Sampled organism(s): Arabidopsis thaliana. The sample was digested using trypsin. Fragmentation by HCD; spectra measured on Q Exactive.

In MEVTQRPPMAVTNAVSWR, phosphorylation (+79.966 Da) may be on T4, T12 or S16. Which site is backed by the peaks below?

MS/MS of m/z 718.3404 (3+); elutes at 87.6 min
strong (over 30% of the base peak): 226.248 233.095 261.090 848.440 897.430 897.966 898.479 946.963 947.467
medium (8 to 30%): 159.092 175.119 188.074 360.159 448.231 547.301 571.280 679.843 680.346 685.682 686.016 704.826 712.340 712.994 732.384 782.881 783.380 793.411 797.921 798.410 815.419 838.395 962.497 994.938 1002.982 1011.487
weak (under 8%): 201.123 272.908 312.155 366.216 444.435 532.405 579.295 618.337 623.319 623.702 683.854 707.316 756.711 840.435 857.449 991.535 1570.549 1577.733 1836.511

Assigned site T12: MEVTQRPPMAVT[Phospho]NAVSWR. y3 at 448.231, y4 at 547.301 and y6 at 732.384 can be explained by T12 but not by S16. Compatible with b10++ at 571.280, y12++ at 704.826 and y13++ at 782.881: T12. Not compatible: T4.

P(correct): 0.99
Matched peaks: {"175.12": "y1", "448.23": "y3", "547.30": "y4", "618.34": "y5", "732.38": "y6", "704.83": "y12++", "782.88": "y13++", "897.43": "y15++", "946.96": "y16++", "1011.49": "y17++", "261.09": "b2", "360.16": "b3", "571.28": "b10++", "815.42": "y7-H3PO4", "797.92": "y14-H3PO4++", "838.40": "y14-NH3++", "848.44": "y15-H3PO4++", "962.50": "y17-H3PO4++", "1002.98": "y17-NH3++", "233.10": "a2", "685.68": "parent-H3PO4+++", "712.34": "parent-H2O+++", "201.12": "internal VT", "159.09": "imm(W)", "686.02": "parent-H3PO4+++ 13C", "783.38": "y13++ 13C", "947.47": "y16++ 13C"}